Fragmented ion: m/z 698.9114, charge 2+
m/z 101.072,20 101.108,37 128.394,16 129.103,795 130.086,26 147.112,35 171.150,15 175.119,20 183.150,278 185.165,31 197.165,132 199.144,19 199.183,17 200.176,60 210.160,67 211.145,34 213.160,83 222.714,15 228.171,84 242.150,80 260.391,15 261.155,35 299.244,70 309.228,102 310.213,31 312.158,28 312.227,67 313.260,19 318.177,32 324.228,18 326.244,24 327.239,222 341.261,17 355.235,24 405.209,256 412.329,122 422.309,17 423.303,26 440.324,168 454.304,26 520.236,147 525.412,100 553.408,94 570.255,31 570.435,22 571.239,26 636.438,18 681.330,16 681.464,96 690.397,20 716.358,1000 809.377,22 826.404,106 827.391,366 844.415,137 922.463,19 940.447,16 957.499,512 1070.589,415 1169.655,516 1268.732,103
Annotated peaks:
- immonium Q, 101.072
- a1+, 101.108
- y1-H2O+, 129.103
- y1-NH3+, 130.086
- y1+, 147.112
- int VV-CO, 171.150
- int VI-CO, 185.165
- int VV, 199.144
- a2+, 200.176
- b2-H2O+, 210.160
- b2-NH3+, 211.145
- int VI, 213.160
- b2+, 228.171
- int IQ, 242.150
- y2+, 261.155
- a3+, 299.244
- b3-H2O+, 309.228
- b3-NH3+, 310.213
- int PVD, 312.158
- int VVI, 312.227
- y3+, 318.177
- int VII, 326.244
- b3+, 327.239
- int IIQ, 355.235
- y4+, 405.209
- a4+, 412.329
- b4-H2O+, 422.309
- b4+, 440.324
- int VIIQ, 454.304
- y5+, 520.236
- a5+, 525.412
- b5+, 553.408
- int PVDSGN, 570.255
- b6+, 681.464
- precursor-NH3++, 690.397
- y7+, 716.358
- y8-H2O+, 826.404
- y8-NH3+, 827.391
- y8+, 844.415
- y9+, 957.499
- y10+, 1070.589
- y11+, 1169.655
- y12+, 1268.732
Top candidate: KVVIIQPVDSGNK (confidence 0.99)
Molecular formula: C62H109N17O19
Precursor mass error: -0.2 ppm
Bonds covered: 11 of 12
From protein: 60S ribosomal protein L27 (BJF96_g5048, A0A2J8EWI2)
Location: 21-33

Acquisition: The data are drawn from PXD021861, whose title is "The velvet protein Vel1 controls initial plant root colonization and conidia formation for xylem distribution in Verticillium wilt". Material from Verticillium dahliae JR2 was analysed. Experimental condition: strain: JR2; material: mycelium; medium: potato dextrose medium; time: 72 h growth; extract: GFP-Trap affinity pull-down. Proteins were proteolysed with trypsin. The mass spectrometer was Q Exactive HF. These are deconvoluted peaks, so an ion of higher charge, the precursor included, can appear at its 1+ m/z.